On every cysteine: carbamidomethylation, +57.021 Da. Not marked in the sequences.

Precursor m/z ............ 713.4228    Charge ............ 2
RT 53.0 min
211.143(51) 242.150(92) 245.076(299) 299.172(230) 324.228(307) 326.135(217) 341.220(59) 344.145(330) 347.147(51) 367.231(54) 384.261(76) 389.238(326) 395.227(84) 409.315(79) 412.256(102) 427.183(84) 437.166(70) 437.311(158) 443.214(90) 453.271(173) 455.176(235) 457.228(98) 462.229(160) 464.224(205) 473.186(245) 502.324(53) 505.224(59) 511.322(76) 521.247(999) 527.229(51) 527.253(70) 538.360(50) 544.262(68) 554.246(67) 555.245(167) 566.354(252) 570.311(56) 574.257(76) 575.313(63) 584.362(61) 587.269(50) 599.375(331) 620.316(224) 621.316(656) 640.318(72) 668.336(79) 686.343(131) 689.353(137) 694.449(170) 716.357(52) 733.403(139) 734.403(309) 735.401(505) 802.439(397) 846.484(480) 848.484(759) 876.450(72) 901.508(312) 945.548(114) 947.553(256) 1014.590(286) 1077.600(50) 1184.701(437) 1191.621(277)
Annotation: y4 at 462.229 | y5 +L at 575.313 | y6 +N at 689.353 | y7 +L at 802.439 | y8 +V at 901.508 | y9 +L at 1014.590 | y11 +GL at 1184.701 | b2 +IQ at 242.150 | b3 +G at 299.172 | b4 +L at 412.256 | b4-NH3 at 395.227 | a4 at 384.261
Plausible peptides: {"IQGLLVLNLSNNK": "99%"}
Elemental formula: C63H112N18O19
Monoisotopic mass: 1424.8351 Da
Error: -2.8 ppm
Neutral mass: 1424.831 Da

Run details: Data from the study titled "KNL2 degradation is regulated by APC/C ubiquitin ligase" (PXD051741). Derived from Arabidopsis thaliana. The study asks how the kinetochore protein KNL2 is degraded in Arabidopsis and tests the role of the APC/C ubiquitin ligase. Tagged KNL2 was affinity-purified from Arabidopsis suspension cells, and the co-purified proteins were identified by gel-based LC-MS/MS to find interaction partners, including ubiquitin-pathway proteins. Sample conditions: extract: IgG bead affinity purification, in-gel tryptic digest. The proteins were cleaved with trypsin. Source instrument: maXis.